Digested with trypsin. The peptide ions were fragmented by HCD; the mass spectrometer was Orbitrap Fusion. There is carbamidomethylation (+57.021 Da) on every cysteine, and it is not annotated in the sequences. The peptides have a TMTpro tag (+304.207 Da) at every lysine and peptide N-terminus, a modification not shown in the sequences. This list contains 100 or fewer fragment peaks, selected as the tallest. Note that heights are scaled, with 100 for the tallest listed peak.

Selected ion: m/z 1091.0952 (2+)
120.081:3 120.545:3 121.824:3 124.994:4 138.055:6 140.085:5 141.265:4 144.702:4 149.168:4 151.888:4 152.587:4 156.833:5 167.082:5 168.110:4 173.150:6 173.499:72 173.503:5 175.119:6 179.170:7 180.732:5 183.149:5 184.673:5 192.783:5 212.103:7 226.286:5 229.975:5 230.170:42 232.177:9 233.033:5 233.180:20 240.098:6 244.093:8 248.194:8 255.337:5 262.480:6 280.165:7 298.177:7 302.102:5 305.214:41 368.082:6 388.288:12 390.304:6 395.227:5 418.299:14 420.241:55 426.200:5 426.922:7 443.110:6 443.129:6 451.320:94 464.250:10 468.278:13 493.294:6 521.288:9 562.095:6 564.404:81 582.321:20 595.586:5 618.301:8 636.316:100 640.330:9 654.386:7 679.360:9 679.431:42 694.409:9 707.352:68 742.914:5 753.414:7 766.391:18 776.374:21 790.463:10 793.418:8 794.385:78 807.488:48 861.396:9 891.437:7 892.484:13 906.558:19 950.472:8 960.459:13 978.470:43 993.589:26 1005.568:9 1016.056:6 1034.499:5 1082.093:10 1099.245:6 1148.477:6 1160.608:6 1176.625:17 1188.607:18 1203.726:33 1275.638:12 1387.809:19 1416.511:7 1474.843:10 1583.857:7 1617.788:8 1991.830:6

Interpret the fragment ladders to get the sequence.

The uncharged mass of the precursor at m/z 1091.0952 (2+) is 2180.176 Da.

y series read C-terminus first; origin at water plus a proton (19.018):
y1 451.320: +432.302 = K(+304.21)
y2 564.404: +113.084 = L/I
y3 679.431: +115.027 = D
y4 807.488: +128.057 = Q
y5 906.558: +99.070 = V
y6 993.589: +87.031 = S
y8 1203.726: +210.137 = a gap that fits L/I + P (order open)
y10 1387.809: +184.083 = a gap that fits P + S (order open)
y11 1474.843: +87.034 = S
From the end of the y ladder to the whole peptide (MH+): 706.34 = a gap of unknown composition

The b ions, taken from the N-terminus, build up from a proton (1.007):
b1 420.241: +419.234 = D with the terminal +304.21
b2 521.288: +101.047 = T
b3 636.316: +115.028 = D
b4 707.352: +71.036 = A
b5 794.385: +87.033 = S
b6 891.437: +97.052 = P
b7 978.470: +87.033 = S
b9 1188.607: +210.137 = a gap that fits L/I + P (order open)
b10 1275.638: +87.031 = S
b ion 1617.788: +342.150 = a gap of unknown composition
(MH+ - H2O) less the final b ion: 545.38 = a gap that fits K(+304.21) + L/I (order open)

From these steps alone: DTDASPS(210.137 Da)SVQDLK. L stands for leucine or isoleucine, which have the same mass.

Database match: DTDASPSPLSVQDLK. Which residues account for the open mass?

PL accounts for the 210.137 gap (calc. 210.137).
Peptide mass: 2180.182 Da (calculated).

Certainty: 0.99
Annotated peaks: 451.320 = y1, 564.404 = y2, 679.431 = y3, 807.488 = y4, 906.558 = y5, 993.589 = y6, 1203.726 = y8, 1387.809 = y10, 694.409 = y10++, 1474.843 = y11, 420.241 = b1, 521.288 = b2, 636.316 = b3, 707.352 = b4, 794.385 = b5, 891.437 = b6, 978.470 = b7, 1188.607 = b9, 1275.638 = b10, 1617.788 = b13, 790.463 = y4-NH3, 618.301 = b3-H2O, 776.374 = b5-H2O, 960.459 = b7-H2O, 493.294 = a2, 679.360 = a4, 766.391 = a5, 950.472 = a7, 1160.608 = a9, 1082.093 = prec-H2O++, 244.093 = QD internal, 280.165 = SPL-H2O internal, 298.177 = SPL internal, 395.227 = PSPL internal, 640.330 = PLSVQD internal, 305.214 = whole tag